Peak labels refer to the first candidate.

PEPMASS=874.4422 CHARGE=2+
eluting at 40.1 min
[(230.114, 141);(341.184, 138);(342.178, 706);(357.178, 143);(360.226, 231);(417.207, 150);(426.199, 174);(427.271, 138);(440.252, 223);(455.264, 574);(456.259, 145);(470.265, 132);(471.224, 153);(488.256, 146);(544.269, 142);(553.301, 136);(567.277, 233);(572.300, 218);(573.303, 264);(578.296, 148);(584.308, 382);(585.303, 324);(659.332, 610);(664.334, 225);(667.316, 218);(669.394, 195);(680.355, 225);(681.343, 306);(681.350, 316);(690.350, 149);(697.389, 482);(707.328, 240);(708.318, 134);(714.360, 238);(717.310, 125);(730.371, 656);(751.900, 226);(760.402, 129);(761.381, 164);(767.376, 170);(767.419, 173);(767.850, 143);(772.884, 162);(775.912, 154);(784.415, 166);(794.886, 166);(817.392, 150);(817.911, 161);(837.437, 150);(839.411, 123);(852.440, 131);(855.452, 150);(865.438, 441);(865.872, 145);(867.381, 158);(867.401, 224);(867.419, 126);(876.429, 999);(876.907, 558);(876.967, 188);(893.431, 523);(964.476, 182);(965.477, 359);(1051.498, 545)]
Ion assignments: 360.226 y4; 572.300 y6 +PD; 659.332 y7 +S; 730.371 y8 +A; 893.431 y9 +Y; 964.476 y10 +A; 1051.498 y11 +S; 817.911 y16 2+; 342.178 b3 +LNN; 455.264 b4 +I; 584.308 b5 +E; 697.389 b6 +I; 784.415 b7 +S; 855.452 b8 +A; 357.178 y8-NH3 2+; 567.277 b5-NH3; 680.355 b6-NH3; 837.437 b8-H2O; 669.394 a6; 865.438 parent-H2O 2+; 426.199 int. PDGGV
Candidate peptides:
  LNNIEISAYASPDGGVK (high, 90%)
Mods: none
Backbone bonds with an ion: 11 of 16

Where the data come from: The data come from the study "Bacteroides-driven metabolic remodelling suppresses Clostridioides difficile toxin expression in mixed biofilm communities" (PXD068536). The biological material was derived from Phocaeicola dorei CL02T00C15. Recorded for this sample: strain: CL02T00C15; medium: SAB+ broth. Digestion was done with trypsin. The experiment used timsTOF Pro as its mass spectrometer.